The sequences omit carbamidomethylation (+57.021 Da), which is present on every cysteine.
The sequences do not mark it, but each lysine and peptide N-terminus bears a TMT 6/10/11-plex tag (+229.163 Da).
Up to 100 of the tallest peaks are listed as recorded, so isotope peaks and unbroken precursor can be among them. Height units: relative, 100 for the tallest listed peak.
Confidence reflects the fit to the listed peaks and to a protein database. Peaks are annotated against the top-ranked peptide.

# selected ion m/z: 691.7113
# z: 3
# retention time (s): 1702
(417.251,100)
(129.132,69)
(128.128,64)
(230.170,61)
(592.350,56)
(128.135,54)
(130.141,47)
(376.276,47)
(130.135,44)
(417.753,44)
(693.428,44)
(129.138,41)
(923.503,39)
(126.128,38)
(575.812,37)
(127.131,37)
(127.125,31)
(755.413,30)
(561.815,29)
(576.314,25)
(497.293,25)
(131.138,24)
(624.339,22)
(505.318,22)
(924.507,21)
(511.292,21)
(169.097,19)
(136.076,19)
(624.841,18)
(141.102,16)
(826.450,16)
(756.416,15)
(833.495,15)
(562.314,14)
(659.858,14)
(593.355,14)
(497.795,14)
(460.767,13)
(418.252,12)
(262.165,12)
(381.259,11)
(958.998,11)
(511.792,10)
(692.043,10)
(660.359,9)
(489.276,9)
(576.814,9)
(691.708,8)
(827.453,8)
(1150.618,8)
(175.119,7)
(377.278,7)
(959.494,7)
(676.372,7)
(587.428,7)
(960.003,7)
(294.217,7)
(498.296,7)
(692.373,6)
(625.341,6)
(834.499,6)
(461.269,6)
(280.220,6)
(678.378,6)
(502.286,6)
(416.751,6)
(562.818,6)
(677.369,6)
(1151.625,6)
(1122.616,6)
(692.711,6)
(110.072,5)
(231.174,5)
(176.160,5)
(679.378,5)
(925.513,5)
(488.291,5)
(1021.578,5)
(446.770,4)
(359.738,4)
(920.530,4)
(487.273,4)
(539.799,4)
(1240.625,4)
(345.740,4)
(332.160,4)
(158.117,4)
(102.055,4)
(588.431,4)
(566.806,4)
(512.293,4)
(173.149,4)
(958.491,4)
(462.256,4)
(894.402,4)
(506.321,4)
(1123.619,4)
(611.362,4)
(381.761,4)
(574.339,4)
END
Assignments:
ion	m/z
y1	376.276
y2	505.318
y3	592.350
y4	755.413
y5	826.450
y6	923.503
y6^2+	462.256
y9	1240.625
b1	587.428
b1^2+	294.217
b2^2+	359.738
b3	833.495
b3^2+	417.251
b4	920.530
b4^2+	460.767
b5	1021.578
b5^2+	511.292
b6	1150.618
b6^2+	575.812
b7^2+	624.339
b8^2+	659.858
y2-NH3	488.291
y3-H2O	574.339
b5-H2O^2+	502.286
b6-H2O^2+	566.806
a6	1122.616
parent^3+	691.708
internal-PA-CO	141.102
internal-PA	169.097
internal-PAY	332.160
imm(E)	102.055
imm(Y)	136.076
intact tag	230.170
tag reporter	126.128
tag reporter	127.125
tag reporter	127.131
tag reporter	128.128
tag reporter	128.135
tag reporter	129.132
tag reporter	129.138
tag reporter	130.135
tag reporter	130.141
tag reporter	131.138
intact tag 13C	231.174
y1 13C	377.278
b3^2+ 13C	417.753
b3^2+ 13C2	418.252
b4^2+ 13C	461.269
y2 13C	506.321
b5^2+ 13C	511.792
b5^2+ 13C2	512.293
b6^2+ 13C	576.314
b6^2+ 13C2	576.814
b1 13C	588.431
y3 13C	593.355
b7^2+ 13C	624.841
b7^2+ 13C2	625.341
b8^2+ 13C	660.359
parent^3+ 13C	692.043
parent^3+ 13C2	692.373
parent^3+ 13C3	692.711
y4 13C	756.416
y5 13C	827.453
b3 13C	834.499
y6 13C	924.507
y6 13C2	925.513
a6 13C	1123.619
b6 13C	1151.625
Sequence: KMDSTEPAYSEK
Match confidence: 0.99
Molecular formula: C82[13C]12H152N17[15N]3O29S
Theoretical neutral mass: 2072.1068 Da
Precursor error: +2.5 ppm
Share of listed intensity explained: 82%
Bonds covered: 11 of 11
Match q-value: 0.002
Source protein: Elongation factor 1-alpha 2 (Eef1a2, P62631)
Organism: Mus musculus
Observed mass: 2072.112 Da
Residues the ladder does not order: none

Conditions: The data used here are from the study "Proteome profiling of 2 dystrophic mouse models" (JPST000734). The sample analysed here came from Mus musculus. Conditions of this sample: strain: C57BL/6 background; material: tibialis anterior muscle; health: mixed: healthy and Duchenne muscular dystrophy models; multiplexed genotypes: wild type, mdx, mdx52 (3 mice each); fraction: IEF fraction 63. Enzyme: trypsin. Mass spectrometer: Q Exactive. Fragmentation method: HCD.